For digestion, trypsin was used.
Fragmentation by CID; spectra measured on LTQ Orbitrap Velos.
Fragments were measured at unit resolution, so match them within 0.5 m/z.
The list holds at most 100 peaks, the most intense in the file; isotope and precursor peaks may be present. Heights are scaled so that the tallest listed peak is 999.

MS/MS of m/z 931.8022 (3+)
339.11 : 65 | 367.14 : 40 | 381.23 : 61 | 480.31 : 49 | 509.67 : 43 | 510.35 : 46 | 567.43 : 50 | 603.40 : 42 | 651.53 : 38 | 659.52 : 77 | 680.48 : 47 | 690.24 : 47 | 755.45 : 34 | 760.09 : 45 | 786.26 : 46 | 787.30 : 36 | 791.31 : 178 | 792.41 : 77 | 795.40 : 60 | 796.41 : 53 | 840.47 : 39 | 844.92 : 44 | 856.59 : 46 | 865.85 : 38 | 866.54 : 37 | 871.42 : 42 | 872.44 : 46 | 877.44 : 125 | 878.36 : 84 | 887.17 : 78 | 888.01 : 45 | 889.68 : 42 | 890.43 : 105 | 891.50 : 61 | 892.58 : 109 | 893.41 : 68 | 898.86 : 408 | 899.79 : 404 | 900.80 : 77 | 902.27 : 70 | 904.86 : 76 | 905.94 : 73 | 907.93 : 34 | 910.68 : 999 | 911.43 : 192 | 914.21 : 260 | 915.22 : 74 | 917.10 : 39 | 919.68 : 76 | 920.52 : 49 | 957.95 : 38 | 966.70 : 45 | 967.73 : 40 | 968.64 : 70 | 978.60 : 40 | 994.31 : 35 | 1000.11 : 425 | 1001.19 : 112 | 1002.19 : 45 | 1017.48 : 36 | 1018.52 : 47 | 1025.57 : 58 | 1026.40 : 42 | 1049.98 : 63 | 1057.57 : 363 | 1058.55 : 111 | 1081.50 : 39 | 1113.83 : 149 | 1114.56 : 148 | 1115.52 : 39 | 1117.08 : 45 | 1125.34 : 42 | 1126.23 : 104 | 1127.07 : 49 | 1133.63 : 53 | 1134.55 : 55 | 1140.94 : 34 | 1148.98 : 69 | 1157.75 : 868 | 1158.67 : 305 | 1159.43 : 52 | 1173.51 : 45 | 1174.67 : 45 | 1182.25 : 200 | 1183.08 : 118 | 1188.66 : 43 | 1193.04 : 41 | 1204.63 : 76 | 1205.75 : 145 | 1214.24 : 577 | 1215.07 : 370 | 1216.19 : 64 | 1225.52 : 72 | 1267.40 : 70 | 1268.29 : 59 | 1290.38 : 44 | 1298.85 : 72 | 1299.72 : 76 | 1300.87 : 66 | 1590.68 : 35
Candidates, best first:
1. VPGILSLDGNM[+15.9949]FSELADKVTSGSNPTK, 99%
PTMs: oxidation on M11 | Error: -2.0 ppm
Fragment annotation: 367.14 = b4+ | 480.31 = b5+ | 659.52 = y13++ | 680.48 = b7+ | 690.24 = y7+ | 791.31 = y8+ | 792.41 = y8+ M+1 | 872.44 = y9-H2O+ | 890.43 = y9+ | 891.50 = y9+ M+1 | 898.86 = y26+++ | 914.21 = y17++ | 1000.11 = y19++ | 1018.52 = y10+ | 1057.57 = y20++ | 1113.83 = y21++ or b11+ | 1133.63 = y11+ | 1157.75 = y22++ | 1204.63 = y12+ | 1214.24 = y23++